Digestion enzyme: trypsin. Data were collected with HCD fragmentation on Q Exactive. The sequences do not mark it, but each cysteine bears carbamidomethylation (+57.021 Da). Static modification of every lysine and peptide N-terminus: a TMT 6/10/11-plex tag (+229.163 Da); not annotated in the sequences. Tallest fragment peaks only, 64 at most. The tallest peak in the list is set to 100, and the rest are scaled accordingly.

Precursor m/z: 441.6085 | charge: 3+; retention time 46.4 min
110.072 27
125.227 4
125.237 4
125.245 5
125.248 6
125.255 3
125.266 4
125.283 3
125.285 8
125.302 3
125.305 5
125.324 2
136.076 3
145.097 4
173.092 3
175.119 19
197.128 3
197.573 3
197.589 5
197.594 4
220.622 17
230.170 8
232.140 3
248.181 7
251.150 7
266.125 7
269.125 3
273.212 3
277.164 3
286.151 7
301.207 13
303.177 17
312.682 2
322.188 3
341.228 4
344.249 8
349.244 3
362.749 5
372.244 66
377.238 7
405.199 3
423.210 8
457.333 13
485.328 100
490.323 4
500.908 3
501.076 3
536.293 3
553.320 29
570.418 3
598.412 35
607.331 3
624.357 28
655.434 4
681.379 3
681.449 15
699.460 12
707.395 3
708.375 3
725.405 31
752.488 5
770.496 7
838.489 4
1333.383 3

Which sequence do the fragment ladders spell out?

The neutral mass is 1321.804 Da for the 3+ precursor at m/z 441.6085.

The y-ion series, read from the C-terminus, with a start of 19.018 (water plus a proton):
y1 175.119: +156.101 = R
y2 303.177: +128.058 = Q
y4 553.320: +250.143 = a gap that may be H + L/I (this step gives no order)
y5 624.357: +71.037 = A
y6 725.405: +101.048 = T
y7 838.489: +113.084 = L/I
The gap from the last y ion to the whole peptide (MH+) is 484.32, which corresponds to a gap that may be R + V, after taking off the terminal +229.16 (this step gives no order)

b ladder as read from the N-terminus, with a proton (1.007) as the base:
b1 301.207: +300.200 = A with the terminal +229.16
b2 372.244: +71.037 = A
b3 485.328: +113.084 = L/I
b4 598.412: +113.084 = L/I
b5 699.460: +101.048 = T
b6 770.496: +71.036 = A

So far the sequence reads AALLTA<250.143>QR, with masses in place of the unread parts. Read L as L or I.

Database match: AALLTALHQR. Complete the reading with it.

LH weighs 250.143, for the gap of 250.143.
Whole peptide: calculated 1321.803 Da, measured 1321.804.

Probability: 0.99
Assigned peaks: 175.119 y1, 303.177 y2, 220.622 y3 2+, 553.320 y4, 277.164 y4 2+, 624.357 y5, 312.682 y5 2+, 725.405 y6, 838.489 y7, 301.207 b1, 372.244 b2, 485.328 b3, 598.412 b4, 699.460 b5, 770.496 b6, 286.151 y2-NH3, 423.210 y3-NH3, 536.293 y4-NH3, 607.331 y5-NH3, 707.395 y6-H2O, 708.375 y6-NH3, 681.449 b5-H2O, 752.488 b6-H2O, 273.212 a1, 344.249 a2, 457.333 a3, 570.418 a4, 145.097 internal-TA-CO, 173.092 internal-TA, 251.150 internal-LH, 266.125 internal-HQ, 322.188 internal-ALH, 110.072 imm(H), 230.170 whole tag